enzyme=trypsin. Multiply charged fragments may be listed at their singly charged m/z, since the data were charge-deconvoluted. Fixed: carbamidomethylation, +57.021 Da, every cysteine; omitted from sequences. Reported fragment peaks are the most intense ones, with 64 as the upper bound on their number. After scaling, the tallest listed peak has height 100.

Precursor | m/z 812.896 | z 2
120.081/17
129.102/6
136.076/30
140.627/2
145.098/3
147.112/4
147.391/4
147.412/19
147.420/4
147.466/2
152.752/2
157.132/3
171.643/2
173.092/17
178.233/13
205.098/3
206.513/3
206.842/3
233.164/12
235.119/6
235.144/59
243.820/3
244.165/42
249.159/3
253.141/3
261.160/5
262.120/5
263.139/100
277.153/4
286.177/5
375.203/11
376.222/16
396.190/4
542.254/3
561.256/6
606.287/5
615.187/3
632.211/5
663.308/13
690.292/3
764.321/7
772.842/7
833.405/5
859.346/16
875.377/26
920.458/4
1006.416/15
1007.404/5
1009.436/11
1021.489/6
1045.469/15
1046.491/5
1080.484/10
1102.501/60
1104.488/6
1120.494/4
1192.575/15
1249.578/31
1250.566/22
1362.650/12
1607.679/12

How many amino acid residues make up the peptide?
A total of 15 residues.

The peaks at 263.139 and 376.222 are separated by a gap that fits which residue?
The gap amounts to 113.083; the matching residue is leucine or isoleucine (L/I) at residue mass 113.084.

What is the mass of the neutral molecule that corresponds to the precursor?
Result 1623.777 Da; calc: (m/z − 1.00728) × 2.

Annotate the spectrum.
{"b2": 263.139, "y11": 1102.501, "a2": 235.144, "y2": 244.165, "y12": 1249.578, "Y immonium": 136.076, "y8": 875.377, "F immonium": 120.081, "b3": 376.222, "y10": 1045.469, "y13": 1362.650, "LF-CO internal": 233.164, "LFGG internal": 375.203, "y5": 561.256, "y1-H2O": 129.102, "FGG internal": 262.120, "LF internal": 261.160, "YL internal": 277.153, "y1": 147.112, "y6": 690.292, "FG internal": 205.098, "YL-CO internal": 249.159}

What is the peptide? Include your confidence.
VYLFGGLANESDDPK (confidence 0.99)

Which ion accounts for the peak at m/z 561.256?
Assignment for m/z 561.256: y5, i.e. the last 5 residues (SDDPK), charge 1+.

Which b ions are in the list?
b2 and b3.

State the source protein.
Host cell factor 1 (LOC118270951, A0A2H1WX93, Spodoptera frugiperda), residues 139 to 153 (not unique: other genes encoding it, 1).

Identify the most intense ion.
The m/z 263.139 peak is b2, meaning the first 2 residues (VY), charge 1+.